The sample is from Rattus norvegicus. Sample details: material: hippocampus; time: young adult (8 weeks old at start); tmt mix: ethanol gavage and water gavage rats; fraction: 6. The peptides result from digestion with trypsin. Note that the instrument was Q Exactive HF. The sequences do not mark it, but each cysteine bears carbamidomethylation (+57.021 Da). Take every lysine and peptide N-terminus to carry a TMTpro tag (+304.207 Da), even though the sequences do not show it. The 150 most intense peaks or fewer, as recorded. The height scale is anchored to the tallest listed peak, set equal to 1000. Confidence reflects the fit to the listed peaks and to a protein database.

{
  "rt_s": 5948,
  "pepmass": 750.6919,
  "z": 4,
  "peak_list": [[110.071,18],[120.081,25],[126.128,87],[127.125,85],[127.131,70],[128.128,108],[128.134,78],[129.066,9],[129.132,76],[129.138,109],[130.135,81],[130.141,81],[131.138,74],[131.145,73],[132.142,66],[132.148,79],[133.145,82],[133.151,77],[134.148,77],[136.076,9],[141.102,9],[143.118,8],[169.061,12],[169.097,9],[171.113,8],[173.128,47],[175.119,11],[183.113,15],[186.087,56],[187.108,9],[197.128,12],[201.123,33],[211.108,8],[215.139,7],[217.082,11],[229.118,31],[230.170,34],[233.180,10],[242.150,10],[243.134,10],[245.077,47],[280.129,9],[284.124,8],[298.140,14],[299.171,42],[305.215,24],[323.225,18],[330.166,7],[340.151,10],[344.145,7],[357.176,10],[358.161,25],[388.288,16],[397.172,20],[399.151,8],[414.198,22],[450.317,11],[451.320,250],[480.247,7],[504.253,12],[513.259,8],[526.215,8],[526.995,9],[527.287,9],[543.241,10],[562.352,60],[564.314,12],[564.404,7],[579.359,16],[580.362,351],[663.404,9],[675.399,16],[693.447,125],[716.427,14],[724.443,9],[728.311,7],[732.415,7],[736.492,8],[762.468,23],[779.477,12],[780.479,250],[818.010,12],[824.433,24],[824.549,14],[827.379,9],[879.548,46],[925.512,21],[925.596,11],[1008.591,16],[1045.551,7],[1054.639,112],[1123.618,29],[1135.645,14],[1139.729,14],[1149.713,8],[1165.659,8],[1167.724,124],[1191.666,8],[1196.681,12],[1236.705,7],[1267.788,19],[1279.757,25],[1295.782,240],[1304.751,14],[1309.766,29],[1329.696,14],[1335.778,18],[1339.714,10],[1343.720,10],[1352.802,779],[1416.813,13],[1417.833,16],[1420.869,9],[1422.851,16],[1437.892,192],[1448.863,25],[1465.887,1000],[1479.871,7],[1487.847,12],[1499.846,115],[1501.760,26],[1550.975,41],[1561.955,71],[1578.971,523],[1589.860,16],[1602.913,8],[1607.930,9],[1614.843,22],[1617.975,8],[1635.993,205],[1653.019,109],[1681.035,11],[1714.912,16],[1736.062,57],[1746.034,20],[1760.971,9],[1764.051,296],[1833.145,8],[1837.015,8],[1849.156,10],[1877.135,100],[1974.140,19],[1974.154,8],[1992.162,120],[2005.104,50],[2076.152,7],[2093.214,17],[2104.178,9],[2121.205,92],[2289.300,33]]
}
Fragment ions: 451.320 y1; 580.362 y2; 693.447 y3; 780.479 y4; 879.548 y5; 1008.591 y6; 1123.618 y7; 1236.705 y8; 1304.751 y18++; 824.549 b2; 925.596 b3; 1054.639 b4; 1167.724 b5; 1295.782 b6; 1352.802 b7; 1465.887 b8; 1578.971 b9; 1635.993 b10; 1764.051 b11; 1877.135 b12; 1992.162 b13; 2121.205 b14; 562.352 y2-H2O; 762.468 y4-H2O; 1149.713 b5-H2O; 1335.778 b7-NH3; 1448.863 b8-NH3; 724.443 b8-H2O++; 1561.955 b9-NH3; 1617.975 b10-H2O; 1746.034 b11-H2O; 1974.140 b13-H2O; 2104.178 b14-NH3; 2289.300 b16-H2O; 1139.729 a5; 1267.788 a6; 1437.892 a8; 1550.975 a9; 1736.062 a11; 2093.214 a14; 143.118 int. GL-CO; 169.097 int. VS-H2O; 171.113 int. GL; 173.128 int. SL-CO; 183.113 int. SL-H2O; 186.087 int. QG; 187.108 int. VS; 201.123 int. SL; 215.139 int. EL-CO; 217.082 int. DE-CO; 229.118 int. LD; 242.150 int. LQ; 243.134 int. EL; 245.077 int. DE; 299.171 int. LQG; 330.166 int. SLE; 340.151 int. LDE-H2O; 344.145 int. DEV; 357.176 int. QLD; 358.161 int. LDE; 414.198 int. GQLD; 663.404 int. KTE; 305.215 cleaved tag; 126.128 reporter ion; 127.125 reporter ion; 127.131 reporter ion; 128.128 reporter ion; 128.134 reporter ion; 129.132 reporter ion; 129.138 reporter ion; 130.135 reporter ion; 130.141 reporter ion; 131.138 reporter ion; 131.145 reporter ion; 132.142 reporter ion; 132.148 reporter ion; 133.145 reporter ion; 133.151 reporter ion; 134.148 reporter ion
Assignment: SKTELQGLIGQLDEVSLEK
ID confidence: 99%
Molecular formula: C114[13C]21H230N26[15N]6O42
Error: +0.4 ppm
Explained intensity: 86%
Bonds covered: 18 of 18